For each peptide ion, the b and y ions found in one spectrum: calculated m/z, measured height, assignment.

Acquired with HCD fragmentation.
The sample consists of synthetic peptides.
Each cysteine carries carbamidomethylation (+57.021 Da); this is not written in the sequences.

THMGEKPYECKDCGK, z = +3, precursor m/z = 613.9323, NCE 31
147.113 (31) "y1"
204.134 (38) "y2"
239.114 (716) "b2"
364.165 (181) "y3"
370.154 (170) "b3"
384.162 (37) "y6++"
391.187 (18) "b7++"
427.176 (11) "b4"
472.718 (22) "b8++"
479.192 (59) "y4"
530.215 (15) "y8++"
537.240 (17) "b9++"
556.218 (49) "b5"
578.742 (152) "y9++"
607.287 (55) "y5"
617.255 (11) "b10++"
642.789 (101) "y10++"
681.302 (11) "b11++"
684.313 (33) "b6"
707.310 (32) "y11++"
735.821 (344) "y12++"
738.816 (49) "b12++"
767.317 (109) "y6"
801.341 (1000) "y13++"
847.342 (20) "b14++"
869.871 (10) "y14++"
896.360 (76) "y7"
1059.423 (55) "y8"
1073.472 (9) "b9"
1156.476 (297) "y9"
1233.503 (7) "b10"

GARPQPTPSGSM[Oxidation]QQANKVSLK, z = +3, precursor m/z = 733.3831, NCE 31
129.066 (35) "b2"
147.113 (444) "y1"
255.643 (52) "b5++"
260.197 (183) "y2"
285.167 (358) "b3"
304.169 (57) "b6++"
347.229 (490) "y3"
354.693 (247) "b7++"
380.240 (18) "y7++"
382.220 (32) "b4"
403.219 (31) "b8++"
444.269 (32) "y8++"
446.297 (218) "y4"
446.735 (40) "b9++"
475.246 (55) "b10++"
508.298 (49) "y9++"
510.278 (729) "b5"
518.762 (93) "b11++"
574.392 (113) "y5"
581.816 (73) "y10++"
592.280 (58) "b12++"
607.331 (21) "b6"
625.332 (95) "y11++"
653.843 (67) "y12++"
656.309 (76) "b13++"
688.435 (197) "y6"
697.359 (26) "y13++"
708.379 (1000) "b7"
720.338 (86) "b14++"
745.885 (227) "y14++"
755.857 (58) "b15++"
759.472 (532) "y7"
844.935 (88) "y16++"
876.926 (34) "b17++"
887.531 (307) "y8"
892.464 (197) "b9"
926.460 (148) "b18++"
949.485 (272) "b10"
957.491 (56) "y18++"
969.976 (114) "b19++"
1015.589 (202) "y9"
1026.518 (47) "b20++"
1035.542 (20) "y19++"
1036.517 (302) "b11"
1162.625 (46) "y10"
1183.552 (115) "b12"
1311.611 (56) "b13"
1393.710 (29) "y13"
1439.670 (36) "b14"
1490.763 (70) "y14"
1510.707 (23) "b15"

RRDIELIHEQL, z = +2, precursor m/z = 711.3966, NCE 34
260.160 (132) "y2"
313.210 (102) "b2"
392.227 (109) "b6++"
428.236 (118) "b3"
448.769 (265) "b7++"
517.299 (744) "b8++"
526.262 (463) "y4"
581.820 (1000) "b9++"
645.849 (572) "b10++"
896.531 (336) "b7"

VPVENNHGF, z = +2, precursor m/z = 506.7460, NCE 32
166.086 (19) "y1"
197.128 (219) "b2"
223.108 (44) "y2"
296.197 (15) "b3"
360.167 (78) "y3"
395.696 (19) "b7++"
408.685 (9) "y7++"
424.206 (26) "b8++"
425.239 (9) "b4"
457.212 (1000) "y8++"
474.210 (28) "y4"
539.282 (4) "b5"
588.253 (89) "y5"
653.325 (24) "b6"
717.295 (386) "y6"
790.384 (9) "b7"
816.363 (360) "y7"
913.416 (195) "y8"